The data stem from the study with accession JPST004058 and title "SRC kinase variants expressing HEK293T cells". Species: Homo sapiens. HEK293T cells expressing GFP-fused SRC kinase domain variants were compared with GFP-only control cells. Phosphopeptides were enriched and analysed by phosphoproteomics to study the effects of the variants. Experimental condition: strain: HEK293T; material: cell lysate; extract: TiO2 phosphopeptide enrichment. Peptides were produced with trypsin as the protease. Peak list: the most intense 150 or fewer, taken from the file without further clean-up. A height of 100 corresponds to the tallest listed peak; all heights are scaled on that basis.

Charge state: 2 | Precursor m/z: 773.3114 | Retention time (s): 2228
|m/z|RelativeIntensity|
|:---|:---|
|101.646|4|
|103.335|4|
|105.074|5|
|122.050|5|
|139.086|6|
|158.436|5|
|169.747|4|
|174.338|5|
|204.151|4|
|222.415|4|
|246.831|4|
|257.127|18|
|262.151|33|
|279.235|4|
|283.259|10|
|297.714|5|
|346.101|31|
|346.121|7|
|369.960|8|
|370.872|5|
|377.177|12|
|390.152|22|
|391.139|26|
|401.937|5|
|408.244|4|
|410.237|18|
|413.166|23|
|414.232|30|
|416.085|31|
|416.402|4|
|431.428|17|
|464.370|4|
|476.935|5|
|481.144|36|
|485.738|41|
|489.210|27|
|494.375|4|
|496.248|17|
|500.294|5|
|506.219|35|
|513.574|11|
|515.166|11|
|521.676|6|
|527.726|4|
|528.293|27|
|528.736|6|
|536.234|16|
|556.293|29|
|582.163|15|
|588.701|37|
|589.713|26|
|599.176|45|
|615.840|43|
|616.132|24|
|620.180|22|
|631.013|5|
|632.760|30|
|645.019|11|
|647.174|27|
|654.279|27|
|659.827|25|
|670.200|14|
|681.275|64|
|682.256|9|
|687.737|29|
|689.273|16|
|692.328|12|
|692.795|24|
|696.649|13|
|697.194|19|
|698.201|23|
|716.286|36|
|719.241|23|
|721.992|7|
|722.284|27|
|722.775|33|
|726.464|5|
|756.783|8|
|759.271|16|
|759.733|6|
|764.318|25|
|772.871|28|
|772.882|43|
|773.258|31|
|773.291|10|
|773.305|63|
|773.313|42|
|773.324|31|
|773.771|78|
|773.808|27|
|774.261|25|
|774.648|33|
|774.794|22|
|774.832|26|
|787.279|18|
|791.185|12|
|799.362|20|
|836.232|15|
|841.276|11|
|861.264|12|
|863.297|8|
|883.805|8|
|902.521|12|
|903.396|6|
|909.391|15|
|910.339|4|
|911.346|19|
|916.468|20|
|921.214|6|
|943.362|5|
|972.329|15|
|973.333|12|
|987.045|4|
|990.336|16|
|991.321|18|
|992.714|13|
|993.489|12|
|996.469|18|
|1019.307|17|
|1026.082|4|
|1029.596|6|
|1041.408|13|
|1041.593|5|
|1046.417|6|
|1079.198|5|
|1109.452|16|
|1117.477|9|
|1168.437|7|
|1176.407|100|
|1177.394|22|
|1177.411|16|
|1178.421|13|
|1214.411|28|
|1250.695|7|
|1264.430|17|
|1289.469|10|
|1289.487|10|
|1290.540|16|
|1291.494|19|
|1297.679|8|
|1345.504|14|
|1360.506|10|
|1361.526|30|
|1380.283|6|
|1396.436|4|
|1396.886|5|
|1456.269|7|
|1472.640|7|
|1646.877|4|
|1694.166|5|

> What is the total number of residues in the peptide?
11 amino acid residues.

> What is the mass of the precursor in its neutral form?
Multiplying (m/z − 1.00728) by 2 gives a neutral mass of 1544.608 Da.

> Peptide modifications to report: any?
Yes, this peptide has phosphorylation on Y7 and phosphorylation on Y10.

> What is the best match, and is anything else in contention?
NAALWEY[Phospho]EVY[Phospho]K
Certainty: 95%
Close rivals: none close

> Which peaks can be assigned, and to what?
257.127 (b3), 489.210 (y3), 528.293 (a5), 556.293 (b5), 588.701 (y7++), 716.286 (y10++), 764.318 (p-H2O++), 773.305 (p++), 910.339 (b7-H2O), 911.346 (b7-NH3), 972.329 (y6-H2O), 973.333 (y6-H2O iso1), 990.336 (y6), 1176.407 (y7), 1177.411 (y7 iso1), 1178.421 (y7 iso2), 1289.487 (y8), 1360.506 (y9)

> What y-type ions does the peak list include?
y3, y6, y7, y8, y9 and y10.